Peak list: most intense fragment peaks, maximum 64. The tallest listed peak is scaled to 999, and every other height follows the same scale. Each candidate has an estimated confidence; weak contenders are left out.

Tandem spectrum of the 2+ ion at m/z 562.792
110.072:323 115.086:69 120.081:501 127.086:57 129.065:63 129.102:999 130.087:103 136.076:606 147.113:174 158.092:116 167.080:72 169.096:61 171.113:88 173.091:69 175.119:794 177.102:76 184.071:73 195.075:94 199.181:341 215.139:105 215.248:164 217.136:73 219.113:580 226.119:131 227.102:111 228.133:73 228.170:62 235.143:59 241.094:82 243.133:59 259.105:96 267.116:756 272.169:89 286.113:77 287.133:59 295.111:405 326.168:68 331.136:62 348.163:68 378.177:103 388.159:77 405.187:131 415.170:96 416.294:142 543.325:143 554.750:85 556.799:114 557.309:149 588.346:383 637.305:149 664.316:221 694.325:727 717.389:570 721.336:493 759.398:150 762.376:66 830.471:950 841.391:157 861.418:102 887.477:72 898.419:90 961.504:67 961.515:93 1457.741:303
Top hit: YMIEGDLKR
Posterior probability: 0.99
Formula: C49H81N13O15S
Matched intensity: 36%
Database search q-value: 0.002
Species: Brachypodium distachyon
Precursor neutral mass: 1123.569 Da
Stretches of unproven order: G5-D6, L7-K8
Fragment ions: {"Imm-Y": 136.076, "y1-17": 158.092, "y1": 175.119, "a2": 267.116, "b2": 295.111, "y3": 416.294, "y5": 588.346, "y6": 717.389, "y7": 830.471, "y8": 961.515}

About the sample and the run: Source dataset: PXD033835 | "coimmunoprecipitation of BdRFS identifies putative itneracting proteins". Taxonomy: Brachypodium distachyon. Sample details: material: leaf; health: healthy; extract: co-immunoprecipitation eluate, in-gel trypsin digest. The proteins underwent trypsin digestion. Instrument: Q Exactive HF. Fragment peaks have been charge-reduced to 1+ wherever their charge could be determined.